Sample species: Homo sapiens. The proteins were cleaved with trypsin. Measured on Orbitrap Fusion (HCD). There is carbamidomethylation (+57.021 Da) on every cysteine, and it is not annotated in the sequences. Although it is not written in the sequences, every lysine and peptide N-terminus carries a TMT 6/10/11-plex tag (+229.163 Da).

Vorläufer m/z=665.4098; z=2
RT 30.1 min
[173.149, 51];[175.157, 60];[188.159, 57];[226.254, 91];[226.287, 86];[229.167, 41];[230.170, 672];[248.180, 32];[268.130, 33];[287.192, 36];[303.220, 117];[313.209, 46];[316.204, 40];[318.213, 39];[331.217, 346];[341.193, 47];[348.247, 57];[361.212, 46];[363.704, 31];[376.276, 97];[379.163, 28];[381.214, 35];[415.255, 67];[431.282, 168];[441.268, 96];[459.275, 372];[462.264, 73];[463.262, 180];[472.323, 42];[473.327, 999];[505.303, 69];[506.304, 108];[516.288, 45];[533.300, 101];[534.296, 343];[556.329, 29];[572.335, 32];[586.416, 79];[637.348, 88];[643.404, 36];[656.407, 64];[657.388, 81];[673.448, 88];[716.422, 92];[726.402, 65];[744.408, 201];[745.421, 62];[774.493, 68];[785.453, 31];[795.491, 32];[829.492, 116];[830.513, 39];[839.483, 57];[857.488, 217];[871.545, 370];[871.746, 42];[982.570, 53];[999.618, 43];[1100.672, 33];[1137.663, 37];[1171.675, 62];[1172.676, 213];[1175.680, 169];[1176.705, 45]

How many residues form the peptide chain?
Number of residues: 8.

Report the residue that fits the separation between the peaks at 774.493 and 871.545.
The gap amounts to 97.052; the matching residue is proline (P) at residue mass 97.053.

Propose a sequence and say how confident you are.
TQPTSLPK
P(correct): 99%

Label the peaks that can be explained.
473.33: y2; 230.17: whole tag; 459.28: b2; 871.55: y6; 331.22: b1; 857.49: b6; 744.41: b5; 431.28: a2; 303.22: a1; 829.49: a6; 376.28: y1; 441.27: b2-18; 673.45: y4; 657.39: b4; 586.42: y3; 774.49: y5; 726.40: b5-18; 656.41: precursor-18(2+); 839.48: b6-18; 982.57: y7-17; 999.62: y7; 556.33: b3

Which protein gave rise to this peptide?
Microtubule-associated protein 4 (MAP4, P27816), residues 719 to 726.

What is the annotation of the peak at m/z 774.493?
You are looking at y5 at m/z 774.493, which corresponds to the last 5 residues (TSLPK), charge 1+.

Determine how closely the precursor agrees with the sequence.
The theoretical m/z is 665.4107, which gives an error of -1.4 ppm.